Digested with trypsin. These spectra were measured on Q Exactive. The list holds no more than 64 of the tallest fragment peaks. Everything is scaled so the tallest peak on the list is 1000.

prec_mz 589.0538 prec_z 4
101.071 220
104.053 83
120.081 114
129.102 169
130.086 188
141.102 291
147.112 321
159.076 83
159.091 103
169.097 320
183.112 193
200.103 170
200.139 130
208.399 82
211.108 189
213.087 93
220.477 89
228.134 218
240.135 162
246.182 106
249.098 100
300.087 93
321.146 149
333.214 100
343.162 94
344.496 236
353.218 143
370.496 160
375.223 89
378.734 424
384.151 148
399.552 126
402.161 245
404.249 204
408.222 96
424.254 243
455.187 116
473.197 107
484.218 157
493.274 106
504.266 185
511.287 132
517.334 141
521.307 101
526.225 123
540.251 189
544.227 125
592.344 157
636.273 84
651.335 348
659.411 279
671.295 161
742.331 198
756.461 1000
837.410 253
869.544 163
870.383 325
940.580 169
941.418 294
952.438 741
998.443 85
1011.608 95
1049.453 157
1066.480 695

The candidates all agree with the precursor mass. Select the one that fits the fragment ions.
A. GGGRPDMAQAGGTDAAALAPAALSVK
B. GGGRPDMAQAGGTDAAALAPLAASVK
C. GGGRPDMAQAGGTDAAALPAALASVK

Candidate C.

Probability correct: 0.99
Annotated peaks:
101.071 immonium Q
104.053 immonium M
129.102 y1-H2O
130.086 y1-NH3
147.112 y1
240.135 PAA internal
246.182 y2
333.214 y3
353.218 AALP internal
378.734 y8^2
404.249 y4
424.254 PAALA internal
511.287 PAALAS internal
517.334 y5
540.251 b6
636.273 b14^2
659.411 y7
671.295 b7
742.331 b8
756.461 y8
869.544 y9
870.383 b9
940.580 y10
941.418 b10
998.443 b11
1011.608 y11